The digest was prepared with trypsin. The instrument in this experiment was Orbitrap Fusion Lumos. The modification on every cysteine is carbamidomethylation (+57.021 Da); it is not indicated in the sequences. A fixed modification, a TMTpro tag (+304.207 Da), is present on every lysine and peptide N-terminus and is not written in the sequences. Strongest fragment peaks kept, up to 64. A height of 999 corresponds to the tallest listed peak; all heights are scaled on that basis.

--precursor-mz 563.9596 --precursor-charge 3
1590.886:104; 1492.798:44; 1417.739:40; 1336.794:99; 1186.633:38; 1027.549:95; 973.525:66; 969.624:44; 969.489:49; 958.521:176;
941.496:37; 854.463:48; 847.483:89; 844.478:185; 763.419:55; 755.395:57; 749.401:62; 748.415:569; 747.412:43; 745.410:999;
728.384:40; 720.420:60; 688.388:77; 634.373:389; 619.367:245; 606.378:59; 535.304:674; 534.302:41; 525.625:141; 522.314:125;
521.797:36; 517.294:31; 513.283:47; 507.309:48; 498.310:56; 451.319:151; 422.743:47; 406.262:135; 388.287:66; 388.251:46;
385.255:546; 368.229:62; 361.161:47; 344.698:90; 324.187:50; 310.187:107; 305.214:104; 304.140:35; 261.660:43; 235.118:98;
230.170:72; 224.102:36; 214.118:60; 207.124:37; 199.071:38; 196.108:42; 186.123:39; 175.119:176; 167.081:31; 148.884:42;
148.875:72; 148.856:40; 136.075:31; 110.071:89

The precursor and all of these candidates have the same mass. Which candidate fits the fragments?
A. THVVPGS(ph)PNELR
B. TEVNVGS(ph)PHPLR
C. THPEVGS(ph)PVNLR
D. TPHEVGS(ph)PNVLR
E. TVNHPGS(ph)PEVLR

Option B: TEVNVGS(ph)PHPLR.

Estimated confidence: very strong, 99%
Peak identities: immonium H = 110.07, y1 = 175.12, internal VN-CO = 186.12, internal PH-CO = 207.12, internal VN = 214.12, internal PH = 235.12, y4++ = 261.66, intact tag = 305.21, y5++ = 310.19, y6-H3PO4++ = 344.70, y3-NH3 = 368.23, y3 = 385.26, b1 = 406.26, y8-H3PO4++ = 422.74, a2 = 507.31, b2-H2O = 517.29, y4 = 522.31, b2 = 535.30, a3 = 606.38, y5 = 619.37, b3 = 634.37, y6-H3PO4 = 688.39, a4 = 720.42, y7-H3PO4 = 745.41, b4 = 748.42, y8-H3PO4 = 844.48, b5 = 847.48, y9-H3PO4 = 958.52, b7-H3PO4 = 973.53, y11-H3PO4 = 1186.63